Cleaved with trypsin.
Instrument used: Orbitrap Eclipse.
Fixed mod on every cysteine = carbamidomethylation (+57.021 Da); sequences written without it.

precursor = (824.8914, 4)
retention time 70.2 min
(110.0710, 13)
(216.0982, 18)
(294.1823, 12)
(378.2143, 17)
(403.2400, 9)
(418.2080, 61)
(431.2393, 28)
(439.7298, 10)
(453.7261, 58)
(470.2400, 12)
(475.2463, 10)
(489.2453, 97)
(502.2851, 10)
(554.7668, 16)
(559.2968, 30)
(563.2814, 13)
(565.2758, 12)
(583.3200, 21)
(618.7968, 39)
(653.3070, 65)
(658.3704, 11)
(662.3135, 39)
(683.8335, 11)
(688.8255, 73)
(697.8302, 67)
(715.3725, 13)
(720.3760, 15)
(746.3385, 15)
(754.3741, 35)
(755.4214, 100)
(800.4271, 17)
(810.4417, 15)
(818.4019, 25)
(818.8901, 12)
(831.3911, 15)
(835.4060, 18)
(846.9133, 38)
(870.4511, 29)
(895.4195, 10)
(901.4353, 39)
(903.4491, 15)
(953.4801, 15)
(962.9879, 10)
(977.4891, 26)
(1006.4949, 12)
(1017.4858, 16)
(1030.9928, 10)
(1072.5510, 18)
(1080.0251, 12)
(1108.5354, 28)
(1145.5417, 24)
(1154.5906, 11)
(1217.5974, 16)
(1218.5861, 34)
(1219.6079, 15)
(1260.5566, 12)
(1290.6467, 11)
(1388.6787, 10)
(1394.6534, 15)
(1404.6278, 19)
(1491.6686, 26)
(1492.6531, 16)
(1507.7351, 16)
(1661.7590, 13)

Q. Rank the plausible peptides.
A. SRPELHDAAMQSAIQGLSGSDGAM(ox)DPVGAHFK
Confidence in the match: firm

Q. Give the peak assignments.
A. 110.0710 imm(H), 216.0982 int. QS, 294.1823 y2, 378.2143 y7(2+), 418.2080 b7(2+), 431.2393 y3, 453.7261 b8(2+), 470.2400 b4, 489.2453 b9(2+), 502.2851 y4, 554.7668 b10(2+), 559.2968 y5, 583.3200 b5, 618.7968 b11(2+), 653.3070 b12-H2O(2+), 658.3704 y6, 662.3135 b12(2+), 688.8255 b13-H2O(2+), 697.8302 b13(2+), 720.3760 b6, 746.3385 y15(2+), 754.3741 b14(2+), 755.4214 y7, 818.4019 b15(2+), 831.3911 y17(2+), 835.4060 b7, 846.9133 b16(2+), 870.4511 y8, 895.4195 y18(2+), 903.4491 b17(2+), 977.4891 b9, 1017.4858 y9, 1030.9928 y21(2+), 1108.5354 b10, 1145.5417 y11, 1218.5861 b11-H2O, 1260.5566 y12, 1394.6534 b13, 1404.6278 y14, 1491.6686 y15, 1507.7351 b14, 1661.7590 y17

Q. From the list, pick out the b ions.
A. b4, b5, b6, b7, b8, b9, b10, b11, b12, b13, b14, b15, b16 and b17.

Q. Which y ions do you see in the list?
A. y2, y3, y4, y5, y6, y7, y8, y9, y11, y12, y14, y15, y17, y18 and y21.

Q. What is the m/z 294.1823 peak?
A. m/z 294.1823 is due to y2, that is, the last 2 residues (FK), charge 1+.

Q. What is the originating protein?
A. Uncharacterized protein (TGME49_231410, A0A125YYF7), residues 401 to 432.